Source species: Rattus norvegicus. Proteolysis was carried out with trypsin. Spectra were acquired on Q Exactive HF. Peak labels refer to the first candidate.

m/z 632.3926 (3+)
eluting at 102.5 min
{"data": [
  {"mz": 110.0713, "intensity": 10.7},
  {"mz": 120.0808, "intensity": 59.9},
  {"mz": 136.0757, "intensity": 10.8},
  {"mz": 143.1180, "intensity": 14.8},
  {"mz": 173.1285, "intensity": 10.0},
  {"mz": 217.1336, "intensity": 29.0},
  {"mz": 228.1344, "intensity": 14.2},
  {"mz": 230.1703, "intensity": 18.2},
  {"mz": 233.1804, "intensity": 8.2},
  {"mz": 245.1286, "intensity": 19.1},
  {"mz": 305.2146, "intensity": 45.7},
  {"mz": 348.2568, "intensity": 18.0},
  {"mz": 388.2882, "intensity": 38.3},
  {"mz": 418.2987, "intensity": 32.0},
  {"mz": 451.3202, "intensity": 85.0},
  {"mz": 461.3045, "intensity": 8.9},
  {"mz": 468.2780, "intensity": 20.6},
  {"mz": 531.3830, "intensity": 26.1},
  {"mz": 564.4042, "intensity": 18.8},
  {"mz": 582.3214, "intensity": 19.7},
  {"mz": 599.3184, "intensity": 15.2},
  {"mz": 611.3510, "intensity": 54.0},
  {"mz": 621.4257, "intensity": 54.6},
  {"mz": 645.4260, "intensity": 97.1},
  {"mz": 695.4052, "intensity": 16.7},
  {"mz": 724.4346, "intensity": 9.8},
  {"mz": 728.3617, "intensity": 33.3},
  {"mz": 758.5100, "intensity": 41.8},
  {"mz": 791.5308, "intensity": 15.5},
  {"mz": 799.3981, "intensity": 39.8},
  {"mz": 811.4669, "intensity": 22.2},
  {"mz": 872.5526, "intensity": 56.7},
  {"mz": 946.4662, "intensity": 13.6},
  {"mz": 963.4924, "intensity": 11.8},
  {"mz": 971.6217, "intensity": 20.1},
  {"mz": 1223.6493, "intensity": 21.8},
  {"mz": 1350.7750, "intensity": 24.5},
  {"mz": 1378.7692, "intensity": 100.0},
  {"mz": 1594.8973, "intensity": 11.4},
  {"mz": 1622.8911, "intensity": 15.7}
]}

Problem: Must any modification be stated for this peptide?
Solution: Modified: yes (a TMTpro tag on the N-terminus, carbamidomethylation on C10 and a TMTpro tag on K11).

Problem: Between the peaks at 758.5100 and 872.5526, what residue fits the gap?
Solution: Observed 114.0426, residue mass 114.0429, matched to asparagine (N).

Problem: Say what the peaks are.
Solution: 645.43 b(3); 451.32 y(1); 872.55 b(5); 611.35 y(2); 305.21 whole tag; 758.51 b(4); 418.30 b(1); 531.38 b(2); 811.47 y(4); 971.62 b(6); 724.43 y(3)

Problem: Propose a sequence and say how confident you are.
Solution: (tmtpro)-LININVLSIC(cam)K(tmtpro)
Estimated probability: 99%

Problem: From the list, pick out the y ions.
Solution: y1, y2, y3 and y4.

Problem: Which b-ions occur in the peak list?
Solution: b1, b2, b3, b4, b5 and b6.

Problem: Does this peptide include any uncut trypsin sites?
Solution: There are none.

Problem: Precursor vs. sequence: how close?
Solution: Expected m/z 632.3930; deviation -0.6 ppm.